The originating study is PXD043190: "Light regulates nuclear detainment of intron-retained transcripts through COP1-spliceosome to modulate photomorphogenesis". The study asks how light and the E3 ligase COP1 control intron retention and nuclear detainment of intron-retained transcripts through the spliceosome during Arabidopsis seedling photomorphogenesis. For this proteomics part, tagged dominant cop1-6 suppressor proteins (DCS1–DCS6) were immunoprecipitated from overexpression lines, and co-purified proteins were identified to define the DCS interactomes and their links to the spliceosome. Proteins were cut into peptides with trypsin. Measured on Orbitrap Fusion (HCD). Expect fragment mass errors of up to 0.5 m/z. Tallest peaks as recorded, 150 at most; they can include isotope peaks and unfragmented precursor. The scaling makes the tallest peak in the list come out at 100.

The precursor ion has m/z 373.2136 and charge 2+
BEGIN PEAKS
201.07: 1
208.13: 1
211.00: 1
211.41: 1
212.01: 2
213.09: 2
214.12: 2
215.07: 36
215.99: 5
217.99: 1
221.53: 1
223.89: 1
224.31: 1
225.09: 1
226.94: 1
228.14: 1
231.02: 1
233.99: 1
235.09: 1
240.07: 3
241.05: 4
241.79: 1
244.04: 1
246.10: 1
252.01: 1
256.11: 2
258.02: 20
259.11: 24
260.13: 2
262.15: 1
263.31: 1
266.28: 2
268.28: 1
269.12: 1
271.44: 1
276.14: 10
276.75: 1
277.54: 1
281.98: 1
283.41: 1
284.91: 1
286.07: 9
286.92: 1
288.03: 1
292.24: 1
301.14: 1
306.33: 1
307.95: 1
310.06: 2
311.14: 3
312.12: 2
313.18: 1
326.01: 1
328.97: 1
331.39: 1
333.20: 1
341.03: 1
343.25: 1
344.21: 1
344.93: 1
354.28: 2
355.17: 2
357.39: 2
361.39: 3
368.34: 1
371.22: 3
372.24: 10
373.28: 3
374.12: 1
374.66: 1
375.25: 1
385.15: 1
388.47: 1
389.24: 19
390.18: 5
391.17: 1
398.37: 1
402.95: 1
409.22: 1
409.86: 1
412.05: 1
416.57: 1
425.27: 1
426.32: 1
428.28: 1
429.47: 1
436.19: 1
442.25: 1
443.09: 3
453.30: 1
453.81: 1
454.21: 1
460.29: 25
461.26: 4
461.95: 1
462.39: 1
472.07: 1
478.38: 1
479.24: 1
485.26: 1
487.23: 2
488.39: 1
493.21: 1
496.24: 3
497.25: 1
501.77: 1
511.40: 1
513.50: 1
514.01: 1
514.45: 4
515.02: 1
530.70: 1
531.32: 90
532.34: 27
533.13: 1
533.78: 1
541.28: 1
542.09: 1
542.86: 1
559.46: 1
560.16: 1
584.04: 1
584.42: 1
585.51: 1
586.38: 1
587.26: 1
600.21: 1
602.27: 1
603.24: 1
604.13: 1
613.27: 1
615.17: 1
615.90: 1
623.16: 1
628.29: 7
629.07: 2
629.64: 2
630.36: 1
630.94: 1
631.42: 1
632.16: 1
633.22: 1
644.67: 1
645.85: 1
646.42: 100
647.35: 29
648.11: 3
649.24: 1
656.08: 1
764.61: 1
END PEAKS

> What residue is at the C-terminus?
The residue is arginine (R).

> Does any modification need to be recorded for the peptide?
No, none.

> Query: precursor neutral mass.
Take the m/z, subtract 1.00728, multiply what remains by 2, and you get 744.413 Da.

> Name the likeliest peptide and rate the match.
- VDAALTR: 0.99

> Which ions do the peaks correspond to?
646.42 is y6; 531.32 is y5; 215.07 is b2; 647.35 is y6 iso1; 532.34 is y5 iso1; 460.29 is y4; 259.11 is y2-NH3; 258.02 is a3 or y2-H2O; 389.24 is y3; 276.14 is y2; 286.07 is b3; 628.29 is y6-H2O; 390.18 is y3 iso1; 461.26 is y4 iso1; 266.28 is y5++

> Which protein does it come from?
SWI/SNF complex component SNF12 homolog (At5g14170, Q9FMT4), residues 176 to 182.